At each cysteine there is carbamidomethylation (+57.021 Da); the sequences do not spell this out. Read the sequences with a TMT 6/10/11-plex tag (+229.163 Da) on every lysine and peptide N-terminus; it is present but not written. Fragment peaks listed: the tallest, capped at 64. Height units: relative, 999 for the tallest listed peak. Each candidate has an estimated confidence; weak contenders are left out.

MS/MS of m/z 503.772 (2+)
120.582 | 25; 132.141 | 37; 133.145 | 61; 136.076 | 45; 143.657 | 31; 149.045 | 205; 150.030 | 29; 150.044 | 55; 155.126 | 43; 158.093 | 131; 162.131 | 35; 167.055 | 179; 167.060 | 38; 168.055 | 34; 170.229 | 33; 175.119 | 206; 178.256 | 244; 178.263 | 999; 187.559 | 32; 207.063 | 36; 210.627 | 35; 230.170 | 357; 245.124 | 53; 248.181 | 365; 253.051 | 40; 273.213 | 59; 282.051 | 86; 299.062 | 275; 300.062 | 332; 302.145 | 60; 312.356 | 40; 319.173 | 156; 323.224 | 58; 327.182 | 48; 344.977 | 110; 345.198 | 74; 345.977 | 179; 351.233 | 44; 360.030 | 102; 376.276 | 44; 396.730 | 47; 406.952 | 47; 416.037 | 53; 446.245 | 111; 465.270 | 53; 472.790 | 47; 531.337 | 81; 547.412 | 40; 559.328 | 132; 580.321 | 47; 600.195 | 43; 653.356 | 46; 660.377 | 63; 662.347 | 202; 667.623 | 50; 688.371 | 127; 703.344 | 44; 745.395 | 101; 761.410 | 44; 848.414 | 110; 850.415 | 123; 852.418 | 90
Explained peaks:
158.093 y1-NH3
175.119 y1
230.170 intact tag
245.124 y2-NH3
302.145 y3-NH3
319.173 y3
345.198 b1
446.245 b2
531.337 a3
559.328 b3
660.377 a4
662.347 y6
688.371 b4
745.395 b5
Possible peptides:
1. DTLEGSR (98%)
Modified residues: only the fixed ones
Formula: C38[13C]4H72N11[15N]O16
Monoisotopic mass: 1005.5294 Da
Matched intensity: 28%
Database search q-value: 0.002
Order not shown by the fragments: none

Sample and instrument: Taxon: Cricetulus griseus. Sample conditions: tmt channels: CHO-K1-IgG cells, CHL-YN-IgG cells, lung tissue (triplicates); fraction: 23. The proteins were cleaved with trypsin. Instrument: Orbitrap Fusion Lumos; fragmentation: HCD.